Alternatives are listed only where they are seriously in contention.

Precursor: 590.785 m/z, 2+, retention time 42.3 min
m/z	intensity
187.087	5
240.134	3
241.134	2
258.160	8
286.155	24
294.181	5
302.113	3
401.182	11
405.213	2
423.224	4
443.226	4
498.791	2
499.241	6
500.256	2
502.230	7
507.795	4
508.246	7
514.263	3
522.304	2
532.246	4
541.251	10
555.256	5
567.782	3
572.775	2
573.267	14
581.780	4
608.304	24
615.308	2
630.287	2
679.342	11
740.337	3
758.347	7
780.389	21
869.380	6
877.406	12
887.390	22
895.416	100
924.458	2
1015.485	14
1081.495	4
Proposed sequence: VWDTAGQEKF (99%)
Monoisotopic mass: 1179.5560 Da
Intensity explained: 91%
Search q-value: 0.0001
Taxon: Homo sapiens
Precursor neutral mass: 1179.555 Da
Marked peaks: y8+ at 895.416; y5+ at 608.304; b2+ at 286.155; b8+ at 887.390; y7+ at 780.389; b5+ at 573.267; b9+ at 1015.485; y8-H2O+ at 877.406; y6+ at 679.342; b3+ at 401.182; y9++ at 541.251; a2+ at 258.160; b4+ at 502.230; b7+ at 758.347; b9++ at 508.246; b8-H2O+ at 869.380; b9-H2O++ at 499.241; b5-H2O+ at 555.256; y2+ at 294.181; precursor-H2O++ at 581.780; y9+ at 1081.495; y3+ at 423.224; int GQEK at 443.226; y9-H2O++ at 532.246; int WD at 302.113; b7-H2O+ at 740.337; y3-H2O+ at 405.213; b6+ at 630.287

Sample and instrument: Sample species: Homo sapiens. The sample: material: CD34-enriched hematopoietic progenitor cells from mobilized blood; clinical group: benign (no hematological malignancy); extract: HLA class I peptides (W6/32 immunoaffinity); method: nano-LC-MS/MS, Orbitrap Fusion Lumos, CID, positive. The spectra come from peptides that were not subjected to protease digestion. The fragments were produced by CID.